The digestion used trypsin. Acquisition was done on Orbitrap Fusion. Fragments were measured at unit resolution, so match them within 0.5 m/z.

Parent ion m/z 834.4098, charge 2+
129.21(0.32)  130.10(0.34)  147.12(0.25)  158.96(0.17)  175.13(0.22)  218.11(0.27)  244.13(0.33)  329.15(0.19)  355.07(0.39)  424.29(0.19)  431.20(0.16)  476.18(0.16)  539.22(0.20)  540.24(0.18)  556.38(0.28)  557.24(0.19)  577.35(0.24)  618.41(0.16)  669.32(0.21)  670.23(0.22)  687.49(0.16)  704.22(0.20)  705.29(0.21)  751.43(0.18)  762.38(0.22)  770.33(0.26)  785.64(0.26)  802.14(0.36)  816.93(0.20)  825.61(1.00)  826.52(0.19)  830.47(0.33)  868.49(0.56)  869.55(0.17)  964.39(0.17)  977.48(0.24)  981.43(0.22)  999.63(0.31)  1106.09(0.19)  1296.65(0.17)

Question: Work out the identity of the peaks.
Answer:
ion	m/z
y1+ +K	147.12
y2+ +A	218.11
y4+ +EE	476.18
y5+ +T	577.35
y6+ +K	705.29
y7+ +Y	868.49
y8+ +I	981.43
y11+ +SDL	1296.65
y13++ +DQ	770.33
b2+ +QD	244.13
y1-H2O+	129.21
y1-NH3+	130.10
y3-H2O+	329.15
b3-NH3+	355.07
b6-H2O+	669.32
b6-NH3+	670.23
a4+	431.20
b6+ or y6-H2O+	687.49
parent-H2O++	825.61
y7+ iso1	869.55

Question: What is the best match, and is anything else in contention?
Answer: QDQSDLIYKTEEAK (confidence 0.99)